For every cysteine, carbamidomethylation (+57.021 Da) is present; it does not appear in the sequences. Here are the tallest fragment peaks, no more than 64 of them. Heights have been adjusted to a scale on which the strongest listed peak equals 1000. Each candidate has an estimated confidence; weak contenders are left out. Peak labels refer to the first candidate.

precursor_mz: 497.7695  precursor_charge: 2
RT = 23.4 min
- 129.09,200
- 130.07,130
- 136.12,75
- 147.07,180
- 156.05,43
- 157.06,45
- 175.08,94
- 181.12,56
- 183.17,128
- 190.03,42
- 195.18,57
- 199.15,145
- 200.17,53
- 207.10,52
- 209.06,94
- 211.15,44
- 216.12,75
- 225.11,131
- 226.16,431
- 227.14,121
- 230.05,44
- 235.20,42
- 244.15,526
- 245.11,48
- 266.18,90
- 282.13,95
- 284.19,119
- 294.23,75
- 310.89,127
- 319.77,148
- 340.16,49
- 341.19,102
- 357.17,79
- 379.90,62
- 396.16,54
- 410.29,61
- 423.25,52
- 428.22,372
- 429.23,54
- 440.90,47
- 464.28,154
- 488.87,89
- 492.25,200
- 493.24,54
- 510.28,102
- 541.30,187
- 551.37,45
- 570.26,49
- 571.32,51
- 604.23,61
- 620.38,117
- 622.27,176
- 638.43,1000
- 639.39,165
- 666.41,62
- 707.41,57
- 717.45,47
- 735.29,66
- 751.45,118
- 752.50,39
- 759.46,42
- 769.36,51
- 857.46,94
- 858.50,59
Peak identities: {"y1 +K": 147.07, "y9": 857.46, "b2 +HS": 225.11, "b3 +G": 282.13, "b5 +GG": 396.16, "b7 +PE": 622.27, "b8 +I": 735.29, "y1-H2O": 129.09, "b2-H2O": 207.10, "b7-H2O": 604.23, "b8-H2O": 717.45, "parent-H2O²⁺": 488.87, "y9 iso1": 858.50}
Putative IDs:
  HSGGGPEILK (confidence 99%)
Chemical formula: C43H71N13O14 | Calculated mass: 993.5243 Da | Mass error: +0.1 ppm | Matched intensity: 17% | Bonds covered: 7 of 9 | Neutral mass: 993.524 Da | Order not shown by the fragments: P6-E7

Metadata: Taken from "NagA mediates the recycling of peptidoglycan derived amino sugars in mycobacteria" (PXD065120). Biological source: Mycolicibacterium smegmatis. Recorded for this sample: material: whole cells; medium: Middlebrook 7H9; time: mid-exponential phase (OD600 0.8); genotype: wild type. Protein digestion was performed with trypsin. The instrument used was Orbitrap Fusion. Fragments were measured at unit resolution, so match them within 0.5 m/z.